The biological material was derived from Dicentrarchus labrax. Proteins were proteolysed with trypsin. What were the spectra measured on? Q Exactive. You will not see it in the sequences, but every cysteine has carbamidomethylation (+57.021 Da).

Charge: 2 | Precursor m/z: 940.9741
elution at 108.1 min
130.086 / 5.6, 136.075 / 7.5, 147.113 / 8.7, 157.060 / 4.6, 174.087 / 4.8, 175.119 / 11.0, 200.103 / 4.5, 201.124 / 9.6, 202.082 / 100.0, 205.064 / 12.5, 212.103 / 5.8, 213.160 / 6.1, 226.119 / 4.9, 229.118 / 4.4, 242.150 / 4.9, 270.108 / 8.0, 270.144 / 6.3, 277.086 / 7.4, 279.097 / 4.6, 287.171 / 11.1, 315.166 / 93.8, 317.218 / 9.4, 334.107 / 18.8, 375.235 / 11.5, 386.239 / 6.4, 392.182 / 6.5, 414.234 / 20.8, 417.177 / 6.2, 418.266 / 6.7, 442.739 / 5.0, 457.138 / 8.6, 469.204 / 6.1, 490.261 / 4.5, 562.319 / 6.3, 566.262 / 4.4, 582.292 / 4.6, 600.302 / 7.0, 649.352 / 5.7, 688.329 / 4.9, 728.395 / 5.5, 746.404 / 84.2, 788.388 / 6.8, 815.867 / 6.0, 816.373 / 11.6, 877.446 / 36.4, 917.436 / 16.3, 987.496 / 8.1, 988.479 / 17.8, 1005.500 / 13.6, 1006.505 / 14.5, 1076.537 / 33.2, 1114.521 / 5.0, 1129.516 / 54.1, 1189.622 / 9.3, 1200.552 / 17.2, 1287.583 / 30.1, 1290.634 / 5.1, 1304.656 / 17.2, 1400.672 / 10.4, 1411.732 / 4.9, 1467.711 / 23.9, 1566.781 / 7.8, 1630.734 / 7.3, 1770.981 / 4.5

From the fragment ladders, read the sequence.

A precursor at m/z 940.9741 with charge 2+ means a neutral mass of 1879.934 Da.

y-ion series, C-terminus onward, starting at 19.018 (water plus a proton):
y1 147.113: +128.095 = K
y3 317.218: +170.105 = possibly A + V, or G + L/I
y4 418.266: +101.048 = T
y6 562.319: +144.053 = possibly G + S
y7 649.352: +87.033 = S
y8 746.404: +97.052 = P
y9 877.446: +131.042 = M
y10 1005.500: +128.054 = Q
y11 1076.537: +71.037 = A
y12 1189.622: +113.085 = L/I
y13 1304.656: +115.034 = D
y14 1467.711: +163.055 = Y
y15 1566.781: +99.070 = V
Intact peptide (MH+) less the final y ion: 314.16 = possibly K + W

b ions: N-terminus first, starting mass one proton (1.007):
b2 202.082: +201.075 = possibly N + S
b3 315.166: +113.084 = L/I
b4 414.234: +99.068 = V

Sequence with mass gaps: [201.075 Da]LVYDLAQMPS[144.053 Da]T[170.105 Da]K. L is written for L/I.

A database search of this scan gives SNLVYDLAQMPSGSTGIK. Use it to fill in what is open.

201.075 = SN (calculated 201.075)
144.053 = GS (calculated 144.053)
170.105 = GI (calculated 170.106)
The whole peptide comes to 1879.935 Da, against 1879.934 measured.

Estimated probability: 0.99
Identified fragments: y1-NH3 130.09, immonium Y 136.08, y1 147.11, a2 174.09, int AQ 200.10, int DL-CO 201.12, b2 202.08, int LV 213.16, int DL 229.12, int YD 279.10, a3 287.17, b3 315.17, y3 317.22, a4 386.24, int YDL 392.18, b4 414.23, y4 418.27, y6 562.32, y7 649.35, y8-H2O 728.40, y8 746.40, b7-NH3 788.39, y9 877.45, y10-NH3 988.48, y10 1005.50, y10 13C 1006.51, y11 1076.54, y12 1189.62, y13 1304.66, y14 1467.71, y15 1566.78